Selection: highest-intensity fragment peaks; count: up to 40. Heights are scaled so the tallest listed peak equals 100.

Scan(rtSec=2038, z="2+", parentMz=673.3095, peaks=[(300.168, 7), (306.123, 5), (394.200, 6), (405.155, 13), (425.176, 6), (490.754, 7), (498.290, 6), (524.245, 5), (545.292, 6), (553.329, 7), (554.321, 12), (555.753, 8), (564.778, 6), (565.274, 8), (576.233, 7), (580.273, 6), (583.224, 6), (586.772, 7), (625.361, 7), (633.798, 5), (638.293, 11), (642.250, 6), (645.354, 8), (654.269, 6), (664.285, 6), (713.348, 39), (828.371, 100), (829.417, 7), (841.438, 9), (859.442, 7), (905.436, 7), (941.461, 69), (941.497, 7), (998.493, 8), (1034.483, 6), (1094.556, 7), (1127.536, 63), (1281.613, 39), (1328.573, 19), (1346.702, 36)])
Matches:
1) AM(ox)WIDC(cam)GIHAR, probability 99%
Elemental formula: C57H88N18O16S2; Monoisotopic mass: 1344.6067 Da; Matched intensity: 51%; Cleavages seen: 5 of 10; Precursor neutral mass: 1344.604 Da; Order not shown by the fragments: A1-M2, G7-R11
Matched peaks:
300.168	internal WI
405.155	b3
553.329	y5
555.753	y9-NH3++
713.348	y6
828.371	y7
941.461	y8
1127.536	y9

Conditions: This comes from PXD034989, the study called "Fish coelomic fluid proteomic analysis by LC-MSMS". The proteins underwent trypsin digestion. Source instrument: timsTOF Pro.